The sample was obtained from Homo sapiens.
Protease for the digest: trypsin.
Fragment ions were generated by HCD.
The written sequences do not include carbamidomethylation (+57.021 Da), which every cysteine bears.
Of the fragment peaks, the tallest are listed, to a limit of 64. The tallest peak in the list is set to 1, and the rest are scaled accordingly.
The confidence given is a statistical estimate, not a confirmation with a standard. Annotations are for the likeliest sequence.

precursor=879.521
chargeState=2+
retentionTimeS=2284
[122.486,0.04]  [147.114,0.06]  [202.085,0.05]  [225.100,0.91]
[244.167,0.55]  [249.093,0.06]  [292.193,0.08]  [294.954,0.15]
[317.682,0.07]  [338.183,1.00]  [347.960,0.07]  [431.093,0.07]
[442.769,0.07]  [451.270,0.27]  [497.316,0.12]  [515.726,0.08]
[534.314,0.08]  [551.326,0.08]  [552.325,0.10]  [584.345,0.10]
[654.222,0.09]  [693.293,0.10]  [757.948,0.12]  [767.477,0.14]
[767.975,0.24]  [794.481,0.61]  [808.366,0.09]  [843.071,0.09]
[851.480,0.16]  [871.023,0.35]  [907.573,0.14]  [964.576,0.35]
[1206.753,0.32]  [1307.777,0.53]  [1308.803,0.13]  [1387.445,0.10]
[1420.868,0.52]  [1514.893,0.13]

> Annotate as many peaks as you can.
* 147.114 = y1
* 244.167 = y2
* 497.316 = y5
* 584.345 = y6
* 794.481 = y8
* 907.573 = y9
* 1307.777 = y13
* 1420.868 = y14
* 767.477 = y15^2
* 225.100 = b2
* 338.183 = b3
* 451.270 = b4
* 552.325 = b5
* 851.480 = b8
* 964.576 = b9
* 1514.893 = b15
* 757.948 = b15^2
* 534.314 = b5-H2O
* 871.023 = parent-NH3^2
* 551.326 = int(PLSGPV)
* 767.975 = y15^2 13C

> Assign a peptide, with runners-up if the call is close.
SHIITGNKIPLSGPVPK
Estimated confidence: firm

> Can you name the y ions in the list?
y1, y2, y5, y6, y8, y9, y13, y14 and y15.

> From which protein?
Cell division cycle 7-related protein kinase (CDC7, O00311), residues 228 to 244.

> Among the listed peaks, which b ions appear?
b2, b3, b4, b5, b8, b9 and b15.